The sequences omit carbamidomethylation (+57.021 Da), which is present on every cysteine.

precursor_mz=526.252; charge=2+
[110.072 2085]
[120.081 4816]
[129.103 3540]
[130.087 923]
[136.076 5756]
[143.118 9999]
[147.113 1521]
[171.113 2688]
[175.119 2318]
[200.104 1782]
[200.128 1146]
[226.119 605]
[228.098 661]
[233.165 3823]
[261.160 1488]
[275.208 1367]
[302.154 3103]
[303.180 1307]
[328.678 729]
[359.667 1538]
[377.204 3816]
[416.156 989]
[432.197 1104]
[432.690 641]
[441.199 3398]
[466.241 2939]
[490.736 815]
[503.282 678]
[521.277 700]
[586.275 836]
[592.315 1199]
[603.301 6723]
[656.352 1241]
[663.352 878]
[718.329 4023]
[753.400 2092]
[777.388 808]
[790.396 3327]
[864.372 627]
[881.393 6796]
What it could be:
1. AVYDHYQR | very high
Modified residues: none
Chemical formula: C47H66N14O14
Calculated monoisotopic mass: 1050.4883 Da
Intensity explained: 61%
Order not shown by the fragments: none
Marked peaks: 143.118 (a2) | 881.393 (y6) | 603.301 (y4) | 136.076 (immonium Y) | 718.329 (y5) | 441.199 (y6^2+) | 302.154 (y4^2+) | 466.241 (y3) | 171.113 (b2) | 175.119 (y1) | 110.072 (immonium H) | 359.667 (y5^2+) | 303.180 (y2) | 432.197 (y6-H2O^2+) | 416.156 (int. YDH) | 586.275 (y4-NH3) | 490.736 (y7^2+) | 432.690 (y6-NH3^2+) | 864.372 (y6-NH3)

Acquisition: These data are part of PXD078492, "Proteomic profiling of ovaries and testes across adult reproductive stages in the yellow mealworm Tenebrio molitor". Origin (species): Tenebrio molitor. Sample conditions: material: ovary; time: 1 days post-eclosion. Proteolysis was carried out with trypsin. The measurements used Q Exactive HF as the mass spectrometer and HCD for fragmentation.